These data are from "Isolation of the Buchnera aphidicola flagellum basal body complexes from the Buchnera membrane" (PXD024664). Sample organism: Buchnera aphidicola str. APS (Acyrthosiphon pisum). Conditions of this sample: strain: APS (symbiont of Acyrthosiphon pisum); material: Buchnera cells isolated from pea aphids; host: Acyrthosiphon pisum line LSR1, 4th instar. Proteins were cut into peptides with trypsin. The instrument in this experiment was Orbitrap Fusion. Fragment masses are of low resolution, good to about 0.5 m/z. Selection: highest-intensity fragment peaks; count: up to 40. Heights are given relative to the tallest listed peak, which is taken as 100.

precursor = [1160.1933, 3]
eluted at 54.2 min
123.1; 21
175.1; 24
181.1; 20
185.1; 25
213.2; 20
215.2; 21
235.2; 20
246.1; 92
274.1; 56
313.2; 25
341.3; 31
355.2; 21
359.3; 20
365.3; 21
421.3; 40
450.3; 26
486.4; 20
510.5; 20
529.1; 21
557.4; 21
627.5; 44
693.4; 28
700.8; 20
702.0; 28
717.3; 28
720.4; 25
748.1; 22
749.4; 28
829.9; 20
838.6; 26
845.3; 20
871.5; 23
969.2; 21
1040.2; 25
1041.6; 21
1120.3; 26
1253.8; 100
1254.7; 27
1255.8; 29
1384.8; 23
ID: C[Carbamidomethyl]IFC[Carbamidomethyl]GLC[Carbamidomethyl]EEAC[Carbamidomethyl]PTAAIQLMPDFELSDFKR (0.90)
Modified residues: carbamidomethylation on C1, carbamidomethylation on C4, carbamidomethylation on C7 and carbamidomethylation on C11; Intensity explained: 46%; Measured neutral mass: 3477.558 Da; Residues the ladder does not order: C1-I2, C4-A10, P12-L18, P20-D21, F22-D26, F27-K28
Fragment ions:
mz,ion
1253.8,y10+
246.1,a2+
274.1,b2+
627.5,y10++
421.3,b3+
749.4,y12++ or b12++
1254.7,y10+ iso1
450.3,y3+
1120.3,y19++
1040.2,y18++
175.1,y1+
1384.8,y11+
1041.6,y8+